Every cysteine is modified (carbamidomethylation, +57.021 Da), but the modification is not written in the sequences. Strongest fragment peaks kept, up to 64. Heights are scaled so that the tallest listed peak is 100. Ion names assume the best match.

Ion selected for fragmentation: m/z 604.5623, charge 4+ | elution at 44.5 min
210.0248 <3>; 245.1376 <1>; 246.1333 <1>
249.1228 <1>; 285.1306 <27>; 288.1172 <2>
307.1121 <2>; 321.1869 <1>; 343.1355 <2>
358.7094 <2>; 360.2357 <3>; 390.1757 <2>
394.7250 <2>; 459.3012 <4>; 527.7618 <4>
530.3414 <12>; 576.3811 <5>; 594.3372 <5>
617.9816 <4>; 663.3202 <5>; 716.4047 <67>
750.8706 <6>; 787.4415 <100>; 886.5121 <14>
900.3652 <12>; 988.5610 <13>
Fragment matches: y(3) = 360.2357; y(4) = 459.3012; y(5) = 530.3414; y(7) = 716.4047; y(7)++ = 358.7094; y(8) = 787.4415; y(9) = 886.5121; b(3) = 288.1172; y(6)-H2O++ = 321.1869
Peptide call: SAEFGALTHIGQSETVAGEAVGKR - good
Modifications: none
Calculated mass: 2414.2190 Da
Error: +0.5 ppm
Explained intensity: 68%
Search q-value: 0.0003
Protein: Sugar ABC transporter, substrate-binding protein (CMN_00748, A0AAI9EIB1)
Protein positions: 135-158

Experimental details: Organism(s): Clavibacter nebraskensis NCPPB 2581. Secretomes of a highly aggressive and a weakly aggressive Clavibacter nebraskensis strain were compared after growth in host (corn) and non-host (tomato) xylem sap. The design crosses two strains with two xylem sap media, with biological replicates, analysed by bottom-up proteomics. Cells removed by centrifugation and filtration; filtrate concentrated (10 kDa), TCA-acetone precipitation, reduction, alkylation, dialysis, trypsin digestion, C18 desalting; nanoLC (C18, 120 min gradient) Q Exactive. Conditions of this sample: material: bacterial secretome; strain: DOAB232 (weakly aggressive); medium: tomato xylem sap (non-host). Peptides were produced with trypsin as the protease. Acquisition instrument: Q Exactive.